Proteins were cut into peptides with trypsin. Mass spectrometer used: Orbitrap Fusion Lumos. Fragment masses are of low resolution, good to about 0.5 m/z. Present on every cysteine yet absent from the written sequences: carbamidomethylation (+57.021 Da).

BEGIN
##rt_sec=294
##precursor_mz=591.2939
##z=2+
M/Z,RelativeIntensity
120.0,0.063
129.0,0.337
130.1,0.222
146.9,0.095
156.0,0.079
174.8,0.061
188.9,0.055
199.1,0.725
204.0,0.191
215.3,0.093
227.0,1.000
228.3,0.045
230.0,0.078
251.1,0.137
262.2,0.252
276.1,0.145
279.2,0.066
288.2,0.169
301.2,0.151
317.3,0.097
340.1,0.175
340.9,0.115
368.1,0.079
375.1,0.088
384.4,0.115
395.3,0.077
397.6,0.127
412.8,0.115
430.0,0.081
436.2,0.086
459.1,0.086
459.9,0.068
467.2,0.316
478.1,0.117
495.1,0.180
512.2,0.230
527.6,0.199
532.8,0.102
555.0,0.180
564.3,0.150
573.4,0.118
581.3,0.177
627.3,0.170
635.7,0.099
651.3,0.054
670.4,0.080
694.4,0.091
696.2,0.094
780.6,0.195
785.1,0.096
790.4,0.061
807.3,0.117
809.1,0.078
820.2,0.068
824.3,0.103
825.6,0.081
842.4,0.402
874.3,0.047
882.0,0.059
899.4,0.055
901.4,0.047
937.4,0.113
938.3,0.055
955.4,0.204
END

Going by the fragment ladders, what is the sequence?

The precursor is at m/z 591.2939, its charge is 2+, and its neutral mass is 1180.573 Da.

We read the y series from the C-terminus, starting from water plus a proton (19.018):
y1 146.9: +127.9 = K/Q
y2 262.2: +115.3 = D
y3 375.1: +112.9 = L/I
y4 512.2: +137.1 = H
y5 627.3: +115.1 = D
y7 842.4: +215.1 = maybe K/Q + S, or N + T; order not shown
y8 955.4: +113.0 = L/I
Whole peptide (MH+) minus the last y ion: 226.2 = maybe E + P, or L/I + L/I; order not shown

In the b series, reading runs from the N-terminus and begins at a proton (1.007):
b2 227.0: +226.0 = maybe E + P, or L/I + L/I; order not shown
b3 340.1: +113.1 = L/I
b(n) 670.4: +330.3 = a gap (residues unknown)
b(n) 807.3: +136.9 = H
What remains between the final b ion and the whole peptide (MH+, less water)? 356.3 = a gap (residues unknown)

These singly charged ions give only part of the sequence: [gap 226.0]L[gap 215.1]DHLD(K/Q). Mass does not tell L from I, so L stands for either.

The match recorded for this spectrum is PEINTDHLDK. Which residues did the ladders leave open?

226.0 Da is PE, whose residues add up to 226.095.
215.1 Da is NT, whose residues add up to 215.091.
Its calculated mass is 1180.572 Da, and the precursor gives 1180.573.

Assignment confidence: secure
Assignments: 129.0 y1-H2O, 146.9 y1, 199.1 a2, 227.0 b2, 262.2 y2, 340.1 b3, 375.1 y3, 436.2 b4-H2O, 495.1 y4-NH3, 512.2 y4, 627.3 y5, 670.4 b6, 790.4 b7-NH3, 807.3 b7, 824.3 y7-H2O, 842.4 y7, 937.4 y8-H2O, 955.4 y8